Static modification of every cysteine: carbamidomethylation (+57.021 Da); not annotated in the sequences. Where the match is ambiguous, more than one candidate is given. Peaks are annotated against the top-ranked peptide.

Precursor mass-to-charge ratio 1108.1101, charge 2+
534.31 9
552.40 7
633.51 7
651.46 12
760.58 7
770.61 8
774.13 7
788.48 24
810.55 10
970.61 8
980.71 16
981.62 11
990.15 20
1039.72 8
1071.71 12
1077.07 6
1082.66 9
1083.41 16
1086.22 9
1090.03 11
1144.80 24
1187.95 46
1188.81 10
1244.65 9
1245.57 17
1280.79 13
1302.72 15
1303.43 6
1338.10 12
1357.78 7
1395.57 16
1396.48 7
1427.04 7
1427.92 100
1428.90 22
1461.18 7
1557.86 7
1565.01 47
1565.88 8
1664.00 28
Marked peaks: y9 1144.80; y12 1427.92; y13 1565.01; y14 1664.00; y17 2+ 990.15; y18 2+ 1039.72; b5 552.40; b6 651.46; b7 788.48; b10 1071.71; y13-H2O 2+ 774.13; b5-H2O 534.31; b6-H2O 633.51; b7-H2O 770.61; a7 760.58; y12 iso1 1428.90; y13 iso1 1565.88
Interpretation: HVTTIVHPADYQEVLTLLR(+10)
Estimated probability: 0.90
PTMs: a heavy SILAC label on R19; Molecular formula: C94[13C]6H161N23[15N]4O29; Error: +0.9 ppm; Share of listed intensity explained: 56%; Cleavages seen: 6 of 18; From protein: Bifunctional purine biosynthesis protein PurH (purH, A6QFT1); Protein's organism: Staphylococcus aureus; Measured neutral mass: 2214.206 Da; Stretches of unproven order: T3-I5, P8-D10, Y11-R19

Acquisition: Organism of origin: Staphylococcus aureus subsp. aureus str. Newman. Digested with trypsin. Fragmented using CID. MS2 resolution: low (0.5 m/z tolerance).